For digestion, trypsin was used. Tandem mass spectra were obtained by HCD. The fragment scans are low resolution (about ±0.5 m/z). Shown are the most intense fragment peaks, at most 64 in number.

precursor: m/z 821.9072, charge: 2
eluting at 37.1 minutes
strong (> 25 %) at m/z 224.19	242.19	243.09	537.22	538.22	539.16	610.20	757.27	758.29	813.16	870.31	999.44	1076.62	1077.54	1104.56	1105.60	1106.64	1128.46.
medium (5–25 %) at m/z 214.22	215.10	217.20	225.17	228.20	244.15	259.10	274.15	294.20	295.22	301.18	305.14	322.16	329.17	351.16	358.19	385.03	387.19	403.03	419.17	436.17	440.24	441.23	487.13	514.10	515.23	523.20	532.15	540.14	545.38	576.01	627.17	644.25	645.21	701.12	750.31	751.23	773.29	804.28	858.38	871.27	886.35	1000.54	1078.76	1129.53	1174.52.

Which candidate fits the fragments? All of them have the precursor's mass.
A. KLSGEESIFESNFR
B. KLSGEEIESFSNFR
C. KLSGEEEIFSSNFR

C

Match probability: 99%
Interpreted peaks: a2 214.22; b2-H2O 224.19; b2 242.19; a3 301.18; y2-NH3 305.14; y2 322.16; b3 329.17; a4 358.19; y3-NH3 419.17; y3 436.17; a5 487.13; b5 515.23; y4 523.20; y5 610.20; b6-NH3 627.17; b6 644.25; y6 757.27; y6+i 758.29; b7 773.29; p-H2O(2+) 813.16; a8 858.38; y7 870.31; y7+i 871.27; b8 886.35; y8 999.44; y8+i 1000.54; y9 1128.46; y9+i 1129.53